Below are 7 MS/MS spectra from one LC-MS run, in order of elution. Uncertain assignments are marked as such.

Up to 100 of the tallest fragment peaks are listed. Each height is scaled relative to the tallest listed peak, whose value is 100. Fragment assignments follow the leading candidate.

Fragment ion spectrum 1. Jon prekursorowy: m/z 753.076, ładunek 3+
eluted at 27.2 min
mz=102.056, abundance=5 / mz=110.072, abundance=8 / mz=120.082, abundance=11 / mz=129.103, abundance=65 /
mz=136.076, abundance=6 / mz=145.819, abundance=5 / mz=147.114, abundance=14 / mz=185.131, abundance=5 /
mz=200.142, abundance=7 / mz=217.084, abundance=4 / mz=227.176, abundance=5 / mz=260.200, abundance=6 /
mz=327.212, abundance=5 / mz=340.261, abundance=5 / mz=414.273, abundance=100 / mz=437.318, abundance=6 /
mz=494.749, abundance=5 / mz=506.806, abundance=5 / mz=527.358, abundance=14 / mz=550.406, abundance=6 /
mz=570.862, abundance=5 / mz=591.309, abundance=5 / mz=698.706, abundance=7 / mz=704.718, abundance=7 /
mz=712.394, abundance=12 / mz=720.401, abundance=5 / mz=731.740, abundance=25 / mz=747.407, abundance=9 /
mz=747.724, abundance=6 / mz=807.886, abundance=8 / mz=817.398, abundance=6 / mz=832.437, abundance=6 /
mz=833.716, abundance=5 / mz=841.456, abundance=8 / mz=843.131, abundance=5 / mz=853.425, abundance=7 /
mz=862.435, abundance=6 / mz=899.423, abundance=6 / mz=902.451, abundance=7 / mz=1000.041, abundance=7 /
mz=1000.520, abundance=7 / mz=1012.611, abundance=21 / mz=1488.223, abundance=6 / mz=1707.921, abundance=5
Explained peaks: 147.114 (y1); 260.200 (y2); 1012.611 (y9); 506.806 (y9 2+); 570.862 (y10 2+); 712.394 (b6); 841.456 (b7); 494.749 (b8 2+); 129.103 (y1-H2O); 747.407 (p-NH3 3+); 102.056 (immonium E)
Suggested sequence: RIDDVLEM(+15.99)EKPEGLIDKLK
ID confidence: good
Monoisotopic mass: 2256.2035 Da | Explained intensity: 33% | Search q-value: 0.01 | Protein: Menaquinone biosynthesis decarboxylase (C3Y92_10255, A0A4P6HLL4) | Protein positions: 85-103

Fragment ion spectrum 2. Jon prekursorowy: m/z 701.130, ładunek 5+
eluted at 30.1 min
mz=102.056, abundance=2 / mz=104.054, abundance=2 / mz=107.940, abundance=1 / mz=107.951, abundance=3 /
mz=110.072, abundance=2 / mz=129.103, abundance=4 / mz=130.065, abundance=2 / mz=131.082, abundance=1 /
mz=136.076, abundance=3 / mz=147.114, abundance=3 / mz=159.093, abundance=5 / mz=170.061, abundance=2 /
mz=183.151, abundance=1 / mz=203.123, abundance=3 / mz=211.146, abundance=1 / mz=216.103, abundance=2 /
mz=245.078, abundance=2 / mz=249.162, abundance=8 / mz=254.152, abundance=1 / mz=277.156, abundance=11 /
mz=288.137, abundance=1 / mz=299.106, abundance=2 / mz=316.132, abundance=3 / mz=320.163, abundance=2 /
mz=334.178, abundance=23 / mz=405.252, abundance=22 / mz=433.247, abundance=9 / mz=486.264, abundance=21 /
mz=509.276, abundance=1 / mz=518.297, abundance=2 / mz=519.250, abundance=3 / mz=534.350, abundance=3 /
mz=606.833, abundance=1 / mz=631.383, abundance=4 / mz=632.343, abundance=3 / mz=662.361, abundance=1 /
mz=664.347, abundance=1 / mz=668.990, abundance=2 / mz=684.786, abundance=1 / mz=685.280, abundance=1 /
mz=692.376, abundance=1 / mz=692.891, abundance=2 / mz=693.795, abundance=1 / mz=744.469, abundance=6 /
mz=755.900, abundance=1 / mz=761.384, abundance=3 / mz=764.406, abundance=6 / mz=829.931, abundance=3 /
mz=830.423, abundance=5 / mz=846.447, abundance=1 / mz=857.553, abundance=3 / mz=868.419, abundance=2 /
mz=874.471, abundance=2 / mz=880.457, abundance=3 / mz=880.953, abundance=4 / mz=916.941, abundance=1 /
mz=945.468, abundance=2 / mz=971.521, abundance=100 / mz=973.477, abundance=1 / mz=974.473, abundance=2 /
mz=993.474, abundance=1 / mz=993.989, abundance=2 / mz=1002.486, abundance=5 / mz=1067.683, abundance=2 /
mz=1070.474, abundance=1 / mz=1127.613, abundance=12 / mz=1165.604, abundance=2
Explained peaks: 147.114 (y1); 509.276 (y5); 846.447 (y8); 606.833 (y11 2+); 664.347 (y12 2+); 764.406 (y14 2+); 829.931 (y15 2+); 880.457 (y16 2+); 1002.486 (y18 2+); 316.132 (b2); 129.103 (y1-H2O); 993.474 (y18-H2O 2+); 684.786 (b12-NH3 2+); 288.137 (a2); 102.056 (immonium E); 104.054 (immonium M); 110.072 (immonium H); 136.076 (immonium Y); 159.093 (immonium W); 880.953 (y16 2+ 13C)
Suggested sequence: WEIDPSHAYNDGIDETMSIDHTKHSLFGASK
ID confidence: good
Monoisotopic mass: 3500.5943 Da | Explained intensity: 16% | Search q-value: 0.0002 | Protein: NAD-dependent epimerase (C3Y92_03590, A0A4P6HGZ1) | Protein positions: 155-185

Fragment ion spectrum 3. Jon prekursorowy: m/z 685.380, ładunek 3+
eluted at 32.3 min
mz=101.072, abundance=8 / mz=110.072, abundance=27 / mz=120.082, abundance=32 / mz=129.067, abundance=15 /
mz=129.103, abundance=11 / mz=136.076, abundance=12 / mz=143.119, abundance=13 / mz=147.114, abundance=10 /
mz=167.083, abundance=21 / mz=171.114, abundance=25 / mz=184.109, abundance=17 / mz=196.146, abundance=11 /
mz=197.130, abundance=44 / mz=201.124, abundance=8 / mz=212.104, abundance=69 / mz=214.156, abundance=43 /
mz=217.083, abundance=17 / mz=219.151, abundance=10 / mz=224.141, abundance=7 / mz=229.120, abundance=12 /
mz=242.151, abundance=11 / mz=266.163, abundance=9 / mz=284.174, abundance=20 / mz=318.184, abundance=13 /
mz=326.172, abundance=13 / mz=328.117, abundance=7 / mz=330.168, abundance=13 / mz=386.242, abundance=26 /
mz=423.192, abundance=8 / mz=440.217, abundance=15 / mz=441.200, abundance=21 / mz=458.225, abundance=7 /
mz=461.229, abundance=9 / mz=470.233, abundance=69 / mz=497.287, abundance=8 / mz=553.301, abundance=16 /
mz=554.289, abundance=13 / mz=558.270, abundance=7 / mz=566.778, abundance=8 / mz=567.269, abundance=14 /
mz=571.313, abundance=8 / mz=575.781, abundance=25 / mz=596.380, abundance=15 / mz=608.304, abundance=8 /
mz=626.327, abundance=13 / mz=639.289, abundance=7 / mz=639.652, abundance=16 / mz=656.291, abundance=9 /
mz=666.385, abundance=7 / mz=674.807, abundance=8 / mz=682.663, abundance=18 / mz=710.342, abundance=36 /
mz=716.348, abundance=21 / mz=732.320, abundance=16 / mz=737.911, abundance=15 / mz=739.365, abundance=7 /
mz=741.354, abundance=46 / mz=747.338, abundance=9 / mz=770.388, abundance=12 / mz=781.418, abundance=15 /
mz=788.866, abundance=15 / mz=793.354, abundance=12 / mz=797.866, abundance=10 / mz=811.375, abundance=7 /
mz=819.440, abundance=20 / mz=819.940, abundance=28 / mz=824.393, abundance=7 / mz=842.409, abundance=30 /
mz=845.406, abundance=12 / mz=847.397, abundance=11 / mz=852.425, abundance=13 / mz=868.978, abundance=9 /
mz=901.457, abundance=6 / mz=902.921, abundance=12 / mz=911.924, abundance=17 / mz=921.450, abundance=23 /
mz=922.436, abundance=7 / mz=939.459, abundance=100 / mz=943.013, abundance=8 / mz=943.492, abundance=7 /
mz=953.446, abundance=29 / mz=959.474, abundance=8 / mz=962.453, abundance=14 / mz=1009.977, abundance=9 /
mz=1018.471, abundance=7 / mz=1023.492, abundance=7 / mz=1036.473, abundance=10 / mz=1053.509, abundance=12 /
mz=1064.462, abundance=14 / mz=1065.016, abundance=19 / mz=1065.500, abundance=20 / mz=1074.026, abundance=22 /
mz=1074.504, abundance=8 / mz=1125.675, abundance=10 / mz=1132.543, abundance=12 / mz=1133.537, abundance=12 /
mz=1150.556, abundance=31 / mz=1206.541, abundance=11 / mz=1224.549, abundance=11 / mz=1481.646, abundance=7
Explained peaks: 147.114 (y1); 386.242 (y4); 596.380 (y6); 1125.675 (y11); 737.911 (y14 2+); 819.440 (y15 2+); 868.978 (y16 2+); 171.114 (b2); 318.184 (b3); 129.103 (y1-H2O); 201.124 (y2-NH3); 143.119 (a2); 110.072 (immonium H); 120.082 (immonium F); 136.076 (immonium Y); 819.940 (y15 2+ 13C)
Suggested sequence: VAFVYPDHPYGLVPIPAAK
ID confidence: good
Monoisotopic mass: 2053.1037 Da | Explained intensity: 16% | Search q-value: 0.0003 | Protein: ABC transporter substrate-binding protein (C3Y92_15970, A0A4P6HPM1) | Protein positions: 169-187
Further peaks fit a co-eluting peptide: QITDLLDAAGMKYHVYDETIPNPTDENVHK/5 at m/z 686.34, with 242.151 (b2); 284.174 (y2); 458.225 (b4); 497.287 (y4); 571.313 (b5); 626.327 (y5); 741.354 (y6); 842.409 (y7); 939.459 (y8); 1053.509 (y9); 1150.556 (y10)

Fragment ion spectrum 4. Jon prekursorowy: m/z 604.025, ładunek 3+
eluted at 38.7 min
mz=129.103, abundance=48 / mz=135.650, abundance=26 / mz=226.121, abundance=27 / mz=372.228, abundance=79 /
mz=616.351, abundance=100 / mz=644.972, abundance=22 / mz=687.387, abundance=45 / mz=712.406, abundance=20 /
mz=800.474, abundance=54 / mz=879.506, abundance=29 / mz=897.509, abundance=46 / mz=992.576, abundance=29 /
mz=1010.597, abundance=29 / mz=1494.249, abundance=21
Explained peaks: 372.228 (y3); 616.351 (y5); 687.387 (y6); 800.474 (y7); 897.509 (b9); 1010.597 (b10); 129.103 (y1-H2O); 879.506 (b9-H2O); 226.121 (int PQ)
Suggested sequence: GKPLSELATLLAPFPQK
ID confidence: good
Monoisotopic mass: 1809.0400 Da | Explained intensity: 80% | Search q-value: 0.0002 | Protein: Phosphoglucosamine mutase (glmM, A0A4P6HRG0) | Protein positions: 360-376

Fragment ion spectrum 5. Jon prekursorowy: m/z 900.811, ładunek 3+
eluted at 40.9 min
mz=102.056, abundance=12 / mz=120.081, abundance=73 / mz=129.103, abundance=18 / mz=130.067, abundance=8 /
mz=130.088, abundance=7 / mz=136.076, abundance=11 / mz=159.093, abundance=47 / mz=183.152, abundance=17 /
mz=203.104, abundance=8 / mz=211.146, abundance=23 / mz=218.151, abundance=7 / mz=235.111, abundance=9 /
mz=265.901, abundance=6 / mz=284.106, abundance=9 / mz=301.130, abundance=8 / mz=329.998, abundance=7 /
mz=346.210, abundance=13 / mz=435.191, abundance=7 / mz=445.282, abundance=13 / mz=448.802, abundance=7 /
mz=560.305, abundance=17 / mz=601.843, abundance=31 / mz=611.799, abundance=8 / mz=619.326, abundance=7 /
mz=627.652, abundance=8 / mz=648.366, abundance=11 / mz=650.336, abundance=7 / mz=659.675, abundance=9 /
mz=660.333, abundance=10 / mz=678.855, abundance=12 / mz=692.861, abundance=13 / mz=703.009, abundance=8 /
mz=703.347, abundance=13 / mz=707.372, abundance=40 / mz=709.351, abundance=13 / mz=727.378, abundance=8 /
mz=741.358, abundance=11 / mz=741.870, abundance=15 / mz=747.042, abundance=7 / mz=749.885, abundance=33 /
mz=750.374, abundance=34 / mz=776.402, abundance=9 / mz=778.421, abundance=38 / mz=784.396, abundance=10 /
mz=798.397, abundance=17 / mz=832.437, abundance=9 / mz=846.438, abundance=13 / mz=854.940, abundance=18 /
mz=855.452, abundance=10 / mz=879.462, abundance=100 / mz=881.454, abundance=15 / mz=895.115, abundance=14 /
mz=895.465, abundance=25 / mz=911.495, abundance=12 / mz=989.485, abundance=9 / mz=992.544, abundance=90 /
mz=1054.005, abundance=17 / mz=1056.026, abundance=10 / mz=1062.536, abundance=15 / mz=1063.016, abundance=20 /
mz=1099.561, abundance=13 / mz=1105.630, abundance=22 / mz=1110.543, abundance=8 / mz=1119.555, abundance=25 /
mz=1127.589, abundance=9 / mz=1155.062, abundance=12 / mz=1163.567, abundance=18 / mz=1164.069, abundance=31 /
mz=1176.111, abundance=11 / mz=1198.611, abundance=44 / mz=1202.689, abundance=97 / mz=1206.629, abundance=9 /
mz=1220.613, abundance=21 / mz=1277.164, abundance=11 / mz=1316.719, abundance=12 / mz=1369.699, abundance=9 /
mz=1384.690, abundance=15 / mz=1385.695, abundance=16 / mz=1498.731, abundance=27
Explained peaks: 218.151 (y2); 346.210 (y3); 445.282 (y4); 560.305 (y5); 707.372 (y6); 778.421 (y7); 879.462 (y8); 992.544 (y9); 1105.630 (y10); 1202.689 (y11); 601.843 (y11 2+); 1316.719 (y12); 129.103 (b2 2+); 648.366 (b5); 1127.589 (b10); 1198.611 (b11); 1384.690 (b12); 692.861 (b12 2+); 1498.731 (b13); 749.885 (b13 2+); 798.397 (b14 2+); 854.940 (b15 2+); 911.495 (b16 2+); 130.088 (y1-NH3); 1110.543 (b10-NH3); 741.358 (b13-NH3 2+); 846.438 (b15-NH3 2+); 1062.536 (b19-NH3 2+); 1119.555 (b20-H2O 2+); 895.115 (p-NH3 3+); 183.152 (int PL-CO); 211.146 (int PL); 235.111 (int SF); 301.130 (int WN); 435.191 (int TAFD); 120.081 (immonium F); 136.076 (immonium Y); 159.093 (immonium W); 1385.695 (b12 13C)
Suggested sequence: KKYDLSFSTGAWNPLLTAFDVQAK
ID confidence: firm
Monoisotopic mass: 2699.3959 Da | Explained intensity: 67% | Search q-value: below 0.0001 | Protein: TolC family protein (C3Y92_01715, A0A4P6HH02) | Protein positions: 205-228

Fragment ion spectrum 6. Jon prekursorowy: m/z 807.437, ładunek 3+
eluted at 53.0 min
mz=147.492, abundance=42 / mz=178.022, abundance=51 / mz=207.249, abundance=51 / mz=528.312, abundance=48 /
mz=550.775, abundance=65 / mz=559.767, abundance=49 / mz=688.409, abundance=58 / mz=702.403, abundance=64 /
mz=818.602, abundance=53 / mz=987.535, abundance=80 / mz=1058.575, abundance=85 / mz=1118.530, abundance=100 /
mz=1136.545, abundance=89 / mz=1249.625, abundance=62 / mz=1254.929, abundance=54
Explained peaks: 987.535 (y9); 1058.575 (y10); 702.403 (b6); 1136.545 (b10); 1249.625 (b11); 1118.530 (b10-H2O); 559.767 (b10-H2O 2+)
Suggested sequence: RLVAFDMDSTLIAAEVIDELAK
ID confidence: tentative

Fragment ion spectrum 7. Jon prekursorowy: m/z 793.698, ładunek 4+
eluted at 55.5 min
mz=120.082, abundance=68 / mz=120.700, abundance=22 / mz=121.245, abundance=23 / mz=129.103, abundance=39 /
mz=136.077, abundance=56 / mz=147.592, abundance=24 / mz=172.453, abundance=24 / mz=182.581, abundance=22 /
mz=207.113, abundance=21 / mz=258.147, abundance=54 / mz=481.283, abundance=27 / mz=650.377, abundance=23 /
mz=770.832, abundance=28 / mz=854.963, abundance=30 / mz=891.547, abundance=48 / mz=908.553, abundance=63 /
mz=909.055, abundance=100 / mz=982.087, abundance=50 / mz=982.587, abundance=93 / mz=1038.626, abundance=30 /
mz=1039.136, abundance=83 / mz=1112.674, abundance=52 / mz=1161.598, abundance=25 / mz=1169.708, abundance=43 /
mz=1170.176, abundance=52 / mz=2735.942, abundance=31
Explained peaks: 891.547 (y7); 908.553 (y15 2+); 982.087 (y16 2+); 1038.626 (y17 2+); 258.147 (b3); 129.103 (y1-H2O); 120.082 (immonium F); 136.077 (immonium Y); 909.055 (y15 2+ 13C); 982.587 (y16 2+ 13C)
Suggested sequence: SGLTNAYQNFIFPIRFLNALLQLDFKK
ID confidence: tentative

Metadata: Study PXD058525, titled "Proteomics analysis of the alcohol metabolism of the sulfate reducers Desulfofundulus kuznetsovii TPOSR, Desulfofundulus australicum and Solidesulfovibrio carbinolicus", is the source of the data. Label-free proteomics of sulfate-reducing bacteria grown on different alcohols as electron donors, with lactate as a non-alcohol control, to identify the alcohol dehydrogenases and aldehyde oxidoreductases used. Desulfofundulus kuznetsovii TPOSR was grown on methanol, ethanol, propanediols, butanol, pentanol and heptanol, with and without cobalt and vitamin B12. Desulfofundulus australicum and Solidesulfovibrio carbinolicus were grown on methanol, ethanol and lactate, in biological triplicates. Recorded for this sample: material: cells; genotype: wild type; treatment: electron donor: ethanol; dose: 20 mM; medium: sulfate basal medium with cobalt and vitamin B12; time: mid-exponential phase. Protease for the digest: trypsin. Tandem mass spectra were obtained on Orbitrap Exploris 480 by means of HCD fragmentation.